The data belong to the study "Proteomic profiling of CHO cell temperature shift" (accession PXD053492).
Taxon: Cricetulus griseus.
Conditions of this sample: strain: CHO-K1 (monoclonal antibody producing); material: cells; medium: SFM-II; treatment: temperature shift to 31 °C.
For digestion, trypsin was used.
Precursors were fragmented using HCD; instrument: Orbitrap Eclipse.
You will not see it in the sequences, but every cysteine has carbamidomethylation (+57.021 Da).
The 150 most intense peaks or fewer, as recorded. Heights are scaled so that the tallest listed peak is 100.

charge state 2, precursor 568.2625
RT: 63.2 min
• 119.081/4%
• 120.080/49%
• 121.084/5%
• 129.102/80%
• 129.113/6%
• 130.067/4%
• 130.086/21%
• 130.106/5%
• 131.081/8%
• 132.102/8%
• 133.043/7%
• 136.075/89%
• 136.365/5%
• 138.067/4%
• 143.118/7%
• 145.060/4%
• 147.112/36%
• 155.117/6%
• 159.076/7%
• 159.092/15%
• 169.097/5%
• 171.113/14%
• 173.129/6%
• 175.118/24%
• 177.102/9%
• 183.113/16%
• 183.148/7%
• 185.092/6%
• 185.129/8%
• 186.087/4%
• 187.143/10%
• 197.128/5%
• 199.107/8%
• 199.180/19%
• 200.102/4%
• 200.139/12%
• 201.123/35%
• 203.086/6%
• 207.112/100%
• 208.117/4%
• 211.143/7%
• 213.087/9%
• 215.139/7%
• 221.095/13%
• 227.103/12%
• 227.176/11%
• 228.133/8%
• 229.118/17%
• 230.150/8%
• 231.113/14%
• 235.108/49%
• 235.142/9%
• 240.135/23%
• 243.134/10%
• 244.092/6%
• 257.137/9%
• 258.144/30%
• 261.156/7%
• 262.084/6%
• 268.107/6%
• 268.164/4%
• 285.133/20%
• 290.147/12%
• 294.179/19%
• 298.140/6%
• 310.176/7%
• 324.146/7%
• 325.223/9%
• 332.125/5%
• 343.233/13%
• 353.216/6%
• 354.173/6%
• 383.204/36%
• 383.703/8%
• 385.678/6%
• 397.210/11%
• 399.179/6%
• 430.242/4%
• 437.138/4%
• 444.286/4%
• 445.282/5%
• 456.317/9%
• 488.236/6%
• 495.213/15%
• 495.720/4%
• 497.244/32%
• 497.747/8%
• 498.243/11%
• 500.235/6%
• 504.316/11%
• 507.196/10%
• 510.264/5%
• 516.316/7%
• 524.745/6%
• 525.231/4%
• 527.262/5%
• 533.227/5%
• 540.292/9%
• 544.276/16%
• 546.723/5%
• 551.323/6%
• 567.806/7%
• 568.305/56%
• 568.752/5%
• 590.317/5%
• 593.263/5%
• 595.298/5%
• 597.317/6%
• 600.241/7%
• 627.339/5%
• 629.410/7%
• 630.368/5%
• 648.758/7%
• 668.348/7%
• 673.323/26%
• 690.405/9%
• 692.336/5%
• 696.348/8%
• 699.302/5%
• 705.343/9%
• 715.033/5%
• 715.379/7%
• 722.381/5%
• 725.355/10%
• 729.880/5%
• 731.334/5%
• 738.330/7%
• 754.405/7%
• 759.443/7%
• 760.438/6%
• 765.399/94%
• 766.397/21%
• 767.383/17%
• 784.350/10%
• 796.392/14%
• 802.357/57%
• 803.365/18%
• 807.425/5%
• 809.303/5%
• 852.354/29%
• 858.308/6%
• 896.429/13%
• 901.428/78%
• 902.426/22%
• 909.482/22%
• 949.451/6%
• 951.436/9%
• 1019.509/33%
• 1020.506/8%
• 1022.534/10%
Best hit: AYVEEFSYK [90%]
Modified residues: none
Molecular formula: C54H74N10O17
Precursor mass error: -11.3 ppm
Matched intensity: 33%
Bonds covered: 7 of 8
Neutral mass: 1134.510 Da
Stretches of unproven order: A1-Y2
Fragment ions: Imm-F (120.080), Imm-F+i (121.084), y(1)-H2O (129.102), y(1)-NH3 (130.086), Imm-Y (136.075), y(1) (147.112), a(2) (207.112), a(2)+i (208.117), b(2) (235.108), y(2) (310.176), y(3) (397.210), y(4) (544.276), y(5) (673.323), y(6)-H2O (784.350), y(6) (802.357), y(6)+i (803.365), y(7) (901.428), y(7)+i (902.426)